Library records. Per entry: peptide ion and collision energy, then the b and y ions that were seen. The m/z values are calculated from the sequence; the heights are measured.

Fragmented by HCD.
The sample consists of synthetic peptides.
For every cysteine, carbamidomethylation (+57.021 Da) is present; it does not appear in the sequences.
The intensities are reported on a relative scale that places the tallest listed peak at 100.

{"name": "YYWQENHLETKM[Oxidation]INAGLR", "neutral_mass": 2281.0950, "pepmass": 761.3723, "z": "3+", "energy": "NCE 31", "msms": [[978.4915,100,"y16^2"],[327.1339,47,"b2"],[885.4518,45,"y15^2"],[790.4240,41,"y7"],[821.4225,41,"y14^2"],[643.3886,35,"y6"],[530.3045,32,"y5"],[175.1190,19,"y1"],[1148.6093,18,"y10"],[699.8798,15,"y12^2"],[756.9012,15,"y13^2"],[510.2870,15,"y9^2"],[416.2616,14,"y4"],[1060.0231,14,"y17^2"],[459.7631,11,"y8^2"],[1261.6932,10,"y11"],[513.2133,9,"b3"],[345.2245,9,"y3"],[574.8082,3,"y10^2"],[1134.5004,3,"b8"],[1263.5430,3,"b9"],[395.7156,2,"y7^2"]]}

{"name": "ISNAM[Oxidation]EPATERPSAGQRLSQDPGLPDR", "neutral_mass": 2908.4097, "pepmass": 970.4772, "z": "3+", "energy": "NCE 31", "msms": [[654.3569,100,"y6"],[1128.5374,60,"b21^2"],[1097.5586,26,"y10"],[175.1190,11,"y1"],[387.1987,2,"y3"],[925.4850,2,"y17^2"],[847.4344,2,"y16^2"],[1040.5302,2,"y19^2"],[1368.1562,1,"b26^2"],[1124.5751,1,"y21^2"],[1262.6141,1,"y23^2"],[662.2814,1,"b6"],[386.2034,1,"b4"],[798.9081,1,"y15^2"],[1262.1165,1,"b24^2"]]}

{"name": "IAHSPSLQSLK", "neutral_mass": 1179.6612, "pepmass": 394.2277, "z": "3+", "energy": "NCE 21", "msms": [[475.2875,100,"y4"],[534.2958,93,"y10^2"],[593.3042,78,"b6"],[347.2289,58,"y3"],[588.3715,42,"y5"],[297.1557,24,"b6^2"],[409.2194,23,"b4"],[147.1128,21,"y1"],[675.4036,16,"y6"],[294.6894,15,"y5^2"],[706.3882,14,"b7"],[386.7318,13,"y7^2"],[322.1874,12,"b3"],[772.4564,12,"y7"],[859.4883,11,"y8"],[498.7773,11,"y9^2"],[238.1474,11,"y4^2"],[417.7271,9,"b8^2"],[260.1969,8,"y2"],[353.6978,8,"b7^2"],[253.6397,6,"b5^2"],[461.2431,5,"b9^2"],[185.1284,4,"b2"],[430.2478,3,"y8^2"],[205.1133,3,"b4^2"],[506.2722,2,"b5"],[921.4789,2,"b9"],[834.4468,1,"b8"],[517.7851,1,"b10^2"],[338.2054,1,"y6^2"],[174.1181,1,"y3^2"]]}

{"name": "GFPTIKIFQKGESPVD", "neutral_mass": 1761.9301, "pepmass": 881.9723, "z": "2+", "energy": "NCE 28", "msms": [[779.9274,100,"y14^2"],[330.1660,62,"y3"],[1119.5681,30,"y10"],[815.4536,26,"b15^2"],[1247.6631,26,"y11"],[1006.4840,24,"y9"],[417.1980,22,"y4"],[1433.7787,20,"b13"],[731.3570,17,"y7"],[516.2817,14,"b5"],[757.4607,14,"b7"],[717.3930,12,"b13^2"],[1346.7467,11,"b12"],[403.1976,9,"b4"],[1360.7471,8,"y12"],[233.1132,6,"y2"]]}

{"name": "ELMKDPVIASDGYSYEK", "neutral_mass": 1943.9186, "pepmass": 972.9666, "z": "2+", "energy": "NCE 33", "msms": [[1328.6368,100,"y12"],[243.1339,59,"b2"],[617.2963,57,"b5"],[1019.4316,44,"y9"],[746.3356,35,"y6"],[1443.6638,29,"y13"],[948.3945,25,"y8"],[526.2507,25,"y4"],[1132.5157,24,"y10"],[600.3025,16,"b11^2"],[786.3831,13,"y14^2"],[147.1128,13,"y1"],[439.2187,10,"y3"],[861.3625,10,"y7"],[374.1744,9,"b3"],[276.1554,8,"y2"],[926.5016,6,"b8"],[689.3141,6,"y5"],[997.5387,6,"b9"],[1231.5841,6,"y11"],[851.9033,6,"y15^2"],[813.4175,5,"b7"],[502.2694,4,"b4"],[1571.7588,4,"y14"],[664.8221,3,"y12^2"],[714.3491,2,"b6"]]}

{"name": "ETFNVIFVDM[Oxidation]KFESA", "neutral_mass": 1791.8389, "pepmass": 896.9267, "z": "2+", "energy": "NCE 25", "msms": [[1089.4921,100,"y9"],[591.2773,78,"b5"],[1202.5762,76,"y10"],[843.3553,51,"y7"],[942.4237,40,"y8"],[704.3614,39,"b6"],[492.2089,29,"b4"],[728.3284,23,"y6"],[177.0870,22,"y2"],[950.4982,17,"b8"],[808.8869,14,"b13^2"],[852.4029,13,"b14^2"],[1301.6447,11,"y11"],[851.4298,10,"b7"],[581.2930,9,"y5"],[744.3656,8,"b12^2"],[306.1296,7,"y3"],[378.1660,7,"b3"],[1415.6875,7,"y12"],[1487.7239,6,"b12"],[231.0975,6,"b2"],[670.8314,6,"b11^2"]]}

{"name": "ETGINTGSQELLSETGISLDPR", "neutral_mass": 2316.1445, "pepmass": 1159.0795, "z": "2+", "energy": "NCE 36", "msms": [[272.1717,100,"y2"],[175.1190,9,"y1"],[1074.5426,6,"y10"],[288.1190,4,"b3"],[1187.6266,3,"y11"],[858.4680,3,"y8"],[587.3148,3,"y5"],[987.5106,2,"y9"],[1300.7107,2,"y12"],[757.4203,2,"y7"],[1701.8654,1,"y16"],[1429.7533,1,"y13"],[231.0975,1,"b2"],[401.2031,1,"b4"],[515.2460,1,"b5"],[387.1987,1,"y3"],[1557.8119,1,"y14"],[700.3988,1,"y6"],[500.2827,1,"y4"],[1916.9559,1,"y18"],[1644.8439,1,"y15"]]}

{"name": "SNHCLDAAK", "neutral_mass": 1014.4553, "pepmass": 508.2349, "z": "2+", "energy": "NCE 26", "msms": [[407.6974,100,"y7^2"],[147.1128,52,"y1"],[677.3287,43,"y6"],[814.3876,30,"y7"],[289.1870,29,"y3"],[727.2828,24,"b6"],[869.3571,23,"b8"],[464.7189,17,"y8^2"],[218.1499,15,"y2"],[202.0822,14,"b2"],[339.1411,14,"b3"],[798.3199,13,"b7"],[517.2980,13,"y5"],[404.2140,5,"y4"]]}

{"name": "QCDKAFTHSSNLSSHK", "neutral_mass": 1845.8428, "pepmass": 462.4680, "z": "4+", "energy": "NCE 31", "msms": [[458.2358,100,"y4"],[147.1128,38,"y1"],[371.2037,29,"y3"],[284.1717,24,"y2"],[571.3198,15,"y5"],[638.7724,15,"b11^2"],[859.4268,14,"y8"],[498.7465,13,"y9^2"],[567.5864,10,"b15^3"],[685.3628,10,"y6"],[622.8046,9,"y11^2"],[772.3948,9,"y7"],[658.3231,7,"y12^2"],[286.1635,7,"y5^2"],[549.2703,6,"y10^2"],[581.7509,6,"b10^2"],[439.2178,4,"y12^3"],[750.3239,4,"b6"]]}